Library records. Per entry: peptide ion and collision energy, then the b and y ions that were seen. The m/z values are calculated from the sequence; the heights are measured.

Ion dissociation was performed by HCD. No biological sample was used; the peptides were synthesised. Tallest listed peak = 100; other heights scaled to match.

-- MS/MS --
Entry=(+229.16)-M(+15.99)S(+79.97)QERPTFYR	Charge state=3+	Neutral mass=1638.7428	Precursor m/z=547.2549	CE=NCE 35
175.119[74] y1
338.182[6] y2
342.179[23] y5 2+
377.206[6] b1
420.230[40] y6 2+
479.207[6] b5 2+
484.751[14] y7 2+
485.251[23] y3
548.780[57] y8 2+
586.298[13] y4
683.351[100] y5

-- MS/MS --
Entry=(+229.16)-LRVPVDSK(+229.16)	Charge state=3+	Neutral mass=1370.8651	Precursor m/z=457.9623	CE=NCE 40
250.181[66] b2 2+
343.254[25] b1
348.242[10] b4 2+
376.276[66] y1
387.732[6] y5 2+
397.776[5] b5 2+
455.290[59] b6 2+
463.308[100] y2
498.806[4] b7 2+
499.355[11] b2
578.335[70] y3
677.403[20] y4
774.456[33] y5
873.524[5] y6
909.572[15] b6

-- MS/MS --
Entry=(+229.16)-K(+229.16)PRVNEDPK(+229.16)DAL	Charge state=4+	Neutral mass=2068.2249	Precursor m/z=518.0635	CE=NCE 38
132.102[10] y1
203.139[4] y2
280.866[2] b3 3+
294.218[5] b1 2+
351.903[2] b5 3+
386.742[2] y5 2+
394.917[5] b6 3+
420.795[1] b3 2+
433.259[100] b7 3+
465.610[2] b8 3+
527.350[2] b5 2+
584.696[15] b9 3+
587.428[1] b1
591.872[2] b6 2+
623.038[39] b10 3+
646.717[10] b11 3+
649.385[29] b7 2+
675.424[3] y4
697.911[1] b8 2+
741.909[3] y11 2+
772.477[17] y5

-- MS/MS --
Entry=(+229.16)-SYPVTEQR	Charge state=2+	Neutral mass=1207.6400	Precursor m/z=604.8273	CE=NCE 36
175.119[67] y1
303.178[99] y2
317.202[56] b1
432.220[6] y3
480.266[100] b2
533.268[11] y4
577.318[16] b3
632.336[5] y5
676.387[66] b4
729.389[82] y6
777.434[45] b5
892.452[35] y7
906.477[64] b6
1034.536[30] b7

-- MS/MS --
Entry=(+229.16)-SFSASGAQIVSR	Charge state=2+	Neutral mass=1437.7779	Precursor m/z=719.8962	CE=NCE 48
175.119[100] y1
262.151[28] y2
317.202[70] b1
361.219[16] y3
464.271[33] b2
474.303[13] y4
551.303[48] b3
602.362[5] y5
622.340[40] b4
673.399[3] y6
709.372[32] b5
730.421[8] y7
766.393[88] b6
817.453[9] y8
837.430[48] b7
888.490[9] y9
965.489[30] b8
975.522[10] y10
1122.590[4] y11

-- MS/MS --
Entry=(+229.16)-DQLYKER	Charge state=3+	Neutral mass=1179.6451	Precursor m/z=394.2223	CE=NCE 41
175.119[85] y1
304.162[32] y2
345.197[89] b1
432.257[48] y3
473.256[100] b2
586.340[13] b3
595.320[32] y4
708.404[3] y5

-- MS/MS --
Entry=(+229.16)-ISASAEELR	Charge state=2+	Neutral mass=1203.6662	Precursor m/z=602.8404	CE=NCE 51
175.119[100] y1
288.203[30] y2
343.254[29] b1
417.246[9] y3
430.286[28] b2
501.323[27] b3
546.288[2] y4
588.355[43] b4
617.325[2] y5
659.393[19] b5
704.357[2] y6
775.394[2] y7
788.435[9] b6
862.427[3] y8
917.478[1] b7

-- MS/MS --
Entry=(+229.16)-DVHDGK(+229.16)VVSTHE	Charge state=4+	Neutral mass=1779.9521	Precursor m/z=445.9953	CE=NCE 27
148.060[18] y1
285.119[23] y2
291.166[24] b3 2+
345.197[94] b1
348.679[32] b4 2+
370.882[34] b6 3+
403.905[43] b7 3+
436.927[36] b8 3+
444.266[47] b2
446.572[62] y10 3+
465.938[22] b9 3+
473.199[15] y4
479.595[43] y11 3+
499.621[15] b10 3+
543.311[44] y8 2+
572.267[14] y5
600.825[100] y9 2+

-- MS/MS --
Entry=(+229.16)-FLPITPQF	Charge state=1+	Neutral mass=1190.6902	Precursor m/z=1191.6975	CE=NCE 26
377.239[9] b1
391.198[15] y3
490.323[45] b2
492.245[6] y4
587.375[3] b3
700.460[31] b4
702.382[24] y6
801.507[100] b5
815.466[11] y7
1026.619[12] b7

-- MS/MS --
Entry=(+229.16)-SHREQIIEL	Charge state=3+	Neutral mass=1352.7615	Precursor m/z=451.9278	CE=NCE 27
132.102[22] y1
261.145[3] y2
434.235[19] b5 2+
490.777[74] b6 2+
547.319[74] b7 2+
611.841[100] b8 2+
980.547[1] b6

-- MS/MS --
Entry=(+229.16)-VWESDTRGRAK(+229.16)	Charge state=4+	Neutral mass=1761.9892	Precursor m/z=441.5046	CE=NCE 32
306.533[100] y6 3+
329.239[6] b1
330.721[2] y4 2+
373.886[11] y8 3+
376.276[2] y1
447.313[2] y2
459.296[1] y6 2+
478.927[3] y10 3+
515.318[6] b2
644.361[6] b3
717.886[2] y10 2+
846.419[22] b5

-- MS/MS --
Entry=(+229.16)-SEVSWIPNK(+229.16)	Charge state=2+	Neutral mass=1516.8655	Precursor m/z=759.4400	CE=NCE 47
317.202[40] b1
376.276[35] y1
446.245[100] b2
490.319[15] y2
545.313[48] b3
587.371[57] y3
632.345[77] b4
700.456[4] y4
818.425[9] b5
931.509[2] b6

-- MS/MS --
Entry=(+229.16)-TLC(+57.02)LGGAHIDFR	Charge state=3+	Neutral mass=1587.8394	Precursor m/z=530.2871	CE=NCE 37
175.119[12] y1
322.187[100] y2
331.218[10] b1
344.182[19] y5 2+
379.701[3] y6 2+
408.212[3] y7 2+
436.722[4] y8 2+
437.214[15] y3
444.302[30] b2
520.281[8] b8 2+
550.298[22] y4
576.823[1] b9 2+
604.333[41] b3
629.822[1] y11 2+
634.337[15] b10 2+
687.357[15] y5
717.417[7] b4
758.394[4] y6
774.438[9] b5
815.416[10] y7
831.460[27] b6
872.437[25] y8
902.497[27] b7
985.521[4] y9
1145.552[2] y10